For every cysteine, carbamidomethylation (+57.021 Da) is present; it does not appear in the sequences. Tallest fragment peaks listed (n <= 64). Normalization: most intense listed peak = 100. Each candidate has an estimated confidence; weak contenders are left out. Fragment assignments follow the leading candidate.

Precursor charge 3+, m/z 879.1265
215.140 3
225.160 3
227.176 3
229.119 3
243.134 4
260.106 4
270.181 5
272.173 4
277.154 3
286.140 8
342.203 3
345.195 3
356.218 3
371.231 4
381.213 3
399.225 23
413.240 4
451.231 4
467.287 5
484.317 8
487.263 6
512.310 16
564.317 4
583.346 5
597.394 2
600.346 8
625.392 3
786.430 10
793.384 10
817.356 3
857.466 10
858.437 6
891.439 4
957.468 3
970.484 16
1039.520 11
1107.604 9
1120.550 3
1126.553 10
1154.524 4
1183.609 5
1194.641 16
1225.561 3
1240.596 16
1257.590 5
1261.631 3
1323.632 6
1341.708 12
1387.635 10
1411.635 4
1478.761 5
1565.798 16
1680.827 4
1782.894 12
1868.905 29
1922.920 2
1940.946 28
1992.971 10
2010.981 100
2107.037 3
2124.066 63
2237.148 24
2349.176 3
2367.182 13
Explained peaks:
y2: 272.173
y4: 487.263
y5: 600.346
y6: 786.430
y7: 857.466
y9: 1107.604
y10: 1194.641
y11: 1341.708
y12: 1478.761
y13: 1565.798
y14: 1680.827
y15^2+: 891.439
y16: 1868.905
y17^2+: 970.484
y18: 2010.981
y19: 2124.066
y20: 2237.148
y21^2+: 1183.609
y23^2+: 1261.631
b3: 270.181
b4: 399.225
b5: 512.310
b6: 625.392
y17-NH3: 1922.920
y18-H2O: 1992.971
y19-NH3: 2107.037
y21-NH3: 2349.176
b4-H2O: 381.213
a4: 371.231
a5: 484.317
a6: 597.394
internal-EL-CO: 215.140
internal-LI: 227.176
internal-VE: 229.119
internal-EL: 243.134
internal-GVE: 286.140
internal-VEL: 342.203
internal-ELI: 356.218
Interpretation: IGVELIAASTDSHFSHLAWINTPR (prob. 99%)
Modifications: none; Chemical formula: C119H183N33O35; Mass error: +0.8 ppm; Cleavages seen: 19 of 23; Species: Danio rerio; Neutral mass: 2634.358 Da; Order taken from the database: G2-V3, H16-L17, N21-T22, P23-R24

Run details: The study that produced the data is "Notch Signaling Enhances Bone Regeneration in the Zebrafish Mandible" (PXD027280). This sample is of Danio rerio origin. Digestion of the proteins employed trypsin. Run on Q Exactive HF. Multiply charged fragments may be listed at their singly charged m/z, since the data were charge-deconvoluted.